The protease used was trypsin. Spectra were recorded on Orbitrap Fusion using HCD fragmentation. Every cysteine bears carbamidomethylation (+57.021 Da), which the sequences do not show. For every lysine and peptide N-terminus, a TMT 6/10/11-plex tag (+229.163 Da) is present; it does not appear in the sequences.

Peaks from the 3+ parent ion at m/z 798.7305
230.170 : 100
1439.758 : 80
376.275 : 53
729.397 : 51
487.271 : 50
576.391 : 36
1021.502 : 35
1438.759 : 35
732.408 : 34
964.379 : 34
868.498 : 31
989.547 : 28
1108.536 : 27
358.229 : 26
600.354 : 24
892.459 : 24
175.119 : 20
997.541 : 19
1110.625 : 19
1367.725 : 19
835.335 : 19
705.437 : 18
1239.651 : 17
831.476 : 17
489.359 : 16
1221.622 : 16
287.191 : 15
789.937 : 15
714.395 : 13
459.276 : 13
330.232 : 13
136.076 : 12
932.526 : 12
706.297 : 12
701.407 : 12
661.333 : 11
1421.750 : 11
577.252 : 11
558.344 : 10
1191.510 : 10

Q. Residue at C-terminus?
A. The residue is arginine (R).

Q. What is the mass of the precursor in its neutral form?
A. The neutral mass is 2393.170 Da, from (m/z − 1.00728) × 3.

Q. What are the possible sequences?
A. QLSSSVTGLTNIEEENCQR - 0.99

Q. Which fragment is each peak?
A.
| m/z | ion |
|---|---|
| 230.170 | tag ion |
| 732.408 | b5 |
| 964.379 | y7 |
| 989.547 | b8 |
| 358.229 | b1 |
| 175.119 | y1 |
| 835.335 | y6 |
| 831.476 | b6 |
| 714.395 | b5-H2O |
| 330.232 | a1 |
| 932.526 | b7 |
| 706.297 | y5 |
| 577.252 | y4 |
| 558.344 | b3 |
| 1191.510 | y9 |

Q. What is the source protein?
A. Ras GTPase-activating-like protein IQGAP1 (IQGAP1, P46940), residues 478 to 496.